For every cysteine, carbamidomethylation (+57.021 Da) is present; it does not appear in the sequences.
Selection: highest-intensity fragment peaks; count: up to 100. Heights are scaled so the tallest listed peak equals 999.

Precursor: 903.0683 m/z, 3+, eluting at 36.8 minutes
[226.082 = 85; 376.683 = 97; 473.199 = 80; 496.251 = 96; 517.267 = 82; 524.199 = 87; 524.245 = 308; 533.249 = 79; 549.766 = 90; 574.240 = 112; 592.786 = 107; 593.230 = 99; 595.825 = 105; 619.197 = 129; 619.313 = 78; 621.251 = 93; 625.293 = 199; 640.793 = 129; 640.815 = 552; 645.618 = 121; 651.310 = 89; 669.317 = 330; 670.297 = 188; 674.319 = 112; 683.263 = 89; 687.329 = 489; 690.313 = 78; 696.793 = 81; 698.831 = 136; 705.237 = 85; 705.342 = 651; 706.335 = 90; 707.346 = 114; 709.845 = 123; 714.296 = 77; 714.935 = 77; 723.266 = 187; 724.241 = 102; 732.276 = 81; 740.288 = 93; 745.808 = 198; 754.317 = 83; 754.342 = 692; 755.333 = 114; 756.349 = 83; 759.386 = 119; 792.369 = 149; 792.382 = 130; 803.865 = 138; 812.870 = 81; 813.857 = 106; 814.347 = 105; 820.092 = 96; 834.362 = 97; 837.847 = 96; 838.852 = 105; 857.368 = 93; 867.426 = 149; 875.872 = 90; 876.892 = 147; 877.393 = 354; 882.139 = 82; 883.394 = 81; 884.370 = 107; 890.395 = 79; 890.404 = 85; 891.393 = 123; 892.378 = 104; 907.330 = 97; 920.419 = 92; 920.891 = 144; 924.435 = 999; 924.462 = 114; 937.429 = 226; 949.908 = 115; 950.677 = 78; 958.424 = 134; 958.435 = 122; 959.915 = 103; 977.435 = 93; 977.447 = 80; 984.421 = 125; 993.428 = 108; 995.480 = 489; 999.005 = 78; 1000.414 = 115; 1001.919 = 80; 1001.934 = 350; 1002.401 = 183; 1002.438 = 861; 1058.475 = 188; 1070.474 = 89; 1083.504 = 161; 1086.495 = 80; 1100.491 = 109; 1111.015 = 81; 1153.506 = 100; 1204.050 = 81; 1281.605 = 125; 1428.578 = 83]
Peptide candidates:
1) SSQTSTISYQDNDPSTAGIETYDAR [99%]
Modifications: none | Formula: C111H171N31O48 | Monoisotopic mass: 2706.1893 Da | Precursor error: -2.3 ppm | Matched intensity: 43% | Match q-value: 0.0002 | Protein match: DUF11 domain-containing protein (NEF87_004105, A0ABY6HWE5) | Protein positions: 109-133 | Organism: Candidatus Lokiarchaeum | Precursor neutral mass: 2706.183 Da | Order taken from the database: S1-T6, N12-D13, P14-T16, Y22-R25
Fragment annotation: 473.20 b5-H2O+, 524.25 y4+, 574.24 b6-H2O+, 625.29 y5+, 640.82 y12++, 687.33 b7-H2O+, 705.34 b7+, 754.34 y6+, 755.33 y14++, 792.37 b8+, 803.87 y15-H2O++, 812.87 y15++, 867.43 y7+, 876.89 y16++, 924.44 y8+, 937.43 b9-H2O+, 949.91 y17-NH3++, 958.42 y17++, 993.43 y18-NH3++, 995.48 y9+, 1001.93 y18++, 1058.48 y19++, 1083.50 b10+, 1100.49 y20-NH3++

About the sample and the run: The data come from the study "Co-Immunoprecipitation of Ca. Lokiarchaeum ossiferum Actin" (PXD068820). The origin of the sample is Candidatus Lokiarchaeum ossiferum. Sample conditions: material: formaldehyde-crosslinked cell lysate; treatment: IgG beads (control); extract: immunoprecipitation, on-bead digest. For digestion, trypsin was used. Tandem mass spectra were obtained on timsTOF HT.